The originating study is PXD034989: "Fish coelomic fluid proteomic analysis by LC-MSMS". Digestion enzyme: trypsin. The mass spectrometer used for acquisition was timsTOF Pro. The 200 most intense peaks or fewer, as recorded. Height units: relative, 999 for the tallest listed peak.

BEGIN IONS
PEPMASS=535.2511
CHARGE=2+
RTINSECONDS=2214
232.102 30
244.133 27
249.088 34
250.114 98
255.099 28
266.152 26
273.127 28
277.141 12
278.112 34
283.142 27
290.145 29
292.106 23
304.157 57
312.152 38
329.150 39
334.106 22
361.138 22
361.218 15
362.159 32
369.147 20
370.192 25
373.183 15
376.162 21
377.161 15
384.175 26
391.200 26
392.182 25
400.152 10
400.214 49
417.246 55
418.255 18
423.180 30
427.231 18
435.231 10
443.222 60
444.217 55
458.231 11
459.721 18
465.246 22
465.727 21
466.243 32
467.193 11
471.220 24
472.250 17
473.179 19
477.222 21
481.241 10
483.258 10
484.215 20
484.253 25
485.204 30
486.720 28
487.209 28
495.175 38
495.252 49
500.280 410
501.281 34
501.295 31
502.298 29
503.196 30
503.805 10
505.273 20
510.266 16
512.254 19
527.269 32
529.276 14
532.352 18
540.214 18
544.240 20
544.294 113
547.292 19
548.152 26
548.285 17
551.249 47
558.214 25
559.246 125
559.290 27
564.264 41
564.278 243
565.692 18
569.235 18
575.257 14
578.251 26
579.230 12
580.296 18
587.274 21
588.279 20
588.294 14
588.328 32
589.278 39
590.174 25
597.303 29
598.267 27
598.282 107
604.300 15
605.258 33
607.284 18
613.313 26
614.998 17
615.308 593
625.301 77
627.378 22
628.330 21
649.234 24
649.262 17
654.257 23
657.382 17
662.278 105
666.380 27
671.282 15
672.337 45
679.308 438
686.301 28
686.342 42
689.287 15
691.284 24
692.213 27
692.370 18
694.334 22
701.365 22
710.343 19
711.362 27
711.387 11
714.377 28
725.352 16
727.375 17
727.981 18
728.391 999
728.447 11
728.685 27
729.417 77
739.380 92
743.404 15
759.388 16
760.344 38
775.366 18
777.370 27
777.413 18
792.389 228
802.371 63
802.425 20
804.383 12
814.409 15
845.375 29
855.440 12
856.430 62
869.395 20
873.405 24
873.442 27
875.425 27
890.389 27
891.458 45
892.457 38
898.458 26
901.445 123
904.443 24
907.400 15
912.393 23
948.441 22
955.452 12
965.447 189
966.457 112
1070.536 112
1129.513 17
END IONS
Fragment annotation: 304.157: y2 +ER | 417.246: y3 +I | 564.278: y4 +M[+15.9949] | 679.308: y5 +D | 792.389: y6 +I | 955.452: y7 +Y | 278.112: b2 +NY | 391.200: b3 +I | 400.214: y3-NH3 | 500.280: y4-CH4SO | 615.308: y5-CH4SO | 662.278: y5-NH3 | 728.391: y6-CH4SO | 775.366: y6-NH3 | 891.458: y7-CH4SO | 373.183: b3-H2O | 250.114: a2 | 501.281: y4-CH4SO+i | 892.457: y7-CH4SO+i
ID: NYIDM[+15.9949]IER [strong, 95%]
PTMs: oxidation on M5; Theoretical neutral mass: 1068.4910 Da; Bonds covered: 6 of 7; Residues the ladder does not order: E7-R8